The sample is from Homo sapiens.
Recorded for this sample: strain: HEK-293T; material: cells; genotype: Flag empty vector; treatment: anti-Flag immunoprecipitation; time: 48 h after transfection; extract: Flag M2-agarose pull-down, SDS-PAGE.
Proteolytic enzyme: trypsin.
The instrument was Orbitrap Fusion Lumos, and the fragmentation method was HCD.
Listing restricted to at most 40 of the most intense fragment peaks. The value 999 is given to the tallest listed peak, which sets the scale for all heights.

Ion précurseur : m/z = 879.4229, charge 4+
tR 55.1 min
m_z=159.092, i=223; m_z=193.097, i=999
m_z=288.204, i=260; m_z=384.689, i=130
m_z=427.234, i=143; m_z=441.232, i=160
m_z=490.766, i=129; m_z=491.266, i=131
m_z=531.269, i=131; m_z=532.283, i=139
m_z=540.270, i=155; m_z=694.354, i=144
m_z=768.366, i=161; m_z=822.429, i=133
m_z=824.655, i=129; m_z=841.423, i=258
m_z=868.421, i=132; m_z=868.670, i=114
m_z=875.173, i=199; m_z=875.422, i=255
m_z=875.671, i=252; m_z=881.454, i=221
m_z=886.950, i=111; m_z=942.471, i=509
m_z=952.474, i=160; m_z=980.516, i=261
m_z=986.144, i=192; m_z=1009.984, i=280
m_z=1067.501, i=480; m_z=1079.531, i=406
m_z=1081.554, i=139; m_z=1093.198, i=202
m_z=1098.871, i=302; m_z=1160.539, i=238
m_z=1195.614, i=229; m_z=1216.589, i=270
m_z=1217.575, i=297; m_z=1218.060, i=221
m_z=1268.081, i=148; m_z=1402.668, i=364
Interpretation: [+57.0215]-YPIEHGIITNWDDMEKIWHHTFYNELR - weak, 40% / YPIEH[+57.0215]GIITNWDDMEKIWHHTFYNELR - very weak, 30% / YPIE[+57.0215]HGIITNWDDMEKIWHHTFYNELR - very weak, 15% / other - very weak, 15%
These differ only in where the modification sits.
Neutral mass: 3513.662 Da
Peak labels (first sequence): 159.092 [W immonium], 193.097 [a1], 288.204 [y2], 490.766 [b8^2+], 491.266 [b8^2+ 13C], 531.269 [y8-H2O^2+], 532.283 [b9-H2O^2+], 540.270 [y8^2+], 694.354 [y5], 822.429 [y12^2+], 841.423 [y6], 875.173 [parent-NH3^4+], 875.422 [parent-NH3^4+ 13C], 875.671 [parent-NH3^4+ 13C2], 886.950 [y13^2+], 942.471 [y7], 952.474 [y14^2+], 980.516 [b8], 1009.984 [y15^2+], 1067.501 [y16^2+], 1079.531 [y8], 1098.871 [y26^3+], 1160.539 [y17^2+], 1195.614 [b10], 1216.589 [y9], 1268.081 [y19^2+], 1402.668 [y10]